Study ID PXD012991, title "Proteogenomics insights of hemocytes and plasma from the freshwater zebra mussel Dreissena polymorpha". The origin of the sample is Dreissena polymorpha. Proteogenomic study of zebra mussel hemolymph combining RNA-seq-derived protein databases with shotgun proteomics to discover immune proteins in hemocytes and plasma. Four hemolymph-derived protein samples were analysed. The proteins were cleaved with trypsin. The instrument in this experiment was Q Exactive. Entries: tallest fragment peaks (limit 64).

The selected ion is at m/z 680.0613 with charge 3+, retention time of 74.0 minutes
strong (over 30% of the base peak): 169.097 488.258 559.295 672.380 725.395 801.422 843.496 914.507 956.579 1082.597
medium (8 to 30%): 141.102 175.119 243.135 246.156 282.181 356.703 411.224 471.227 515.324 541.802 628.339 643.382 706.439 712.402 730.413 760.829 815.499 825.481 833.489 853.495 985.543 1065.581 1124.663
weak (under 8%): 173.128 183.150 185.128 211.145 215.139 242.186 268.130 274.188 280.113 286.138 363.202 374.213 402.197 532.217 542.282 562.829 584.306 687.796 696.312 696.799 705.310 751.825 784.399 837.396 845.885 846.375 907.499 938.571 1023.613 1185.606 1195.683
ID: KISSVQSILPALELANQAR
Estimated confidence: 99%
Next best: none close
Mods: none; Molecular formula: C89H156N26O28; Monoisotopic mass: 2037.1582 Da; Matched intensity: 77%; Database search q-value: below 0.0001; Source protein: Heat shock protein 60 (DPMN_062056, A0A9D4HIY9); Protein positions: 255-273; Protein's organism: Dreissena polymorpha; Precursor neutral mass: 2037.162 Da
Annotated peaks: y(1) (175.12) | y(2) (246.16) | y(3) (374.21) | y(4) (488.26) | y(5) (559.30) | y(6) (672.38) | y(7) (801.42) | y(8) (914.51) | y(9) (985.54) | y(10) (1082.60) | y(10)++ (541.80) | y(11) (1195.68) | b(2) (242.19) | b(5) (515.32) | b(6) (643.38) | b(7) (730.41) | b(8) (843.50) | b(9) (956.58) | b(11) (1124.66) | y(4)-NH3 (471.23) | y(7)-NH3 (784.40) | b(7)-H2O (712.40) | b(7)-H2O++ (356.70) | b(8)-H2O (825.48) | b(9)-H2O (938.57) | a(8) (815.50) | int PA-CO (141.10) | int PA (169.10) | int LP-CO (183.15) | int AL (185.13) | int LP (211.15) | int LE-CO (215.14) | int LE (243.14) | int LPA (282.18) | int SSVQ (402.20) | int PALE (411.22)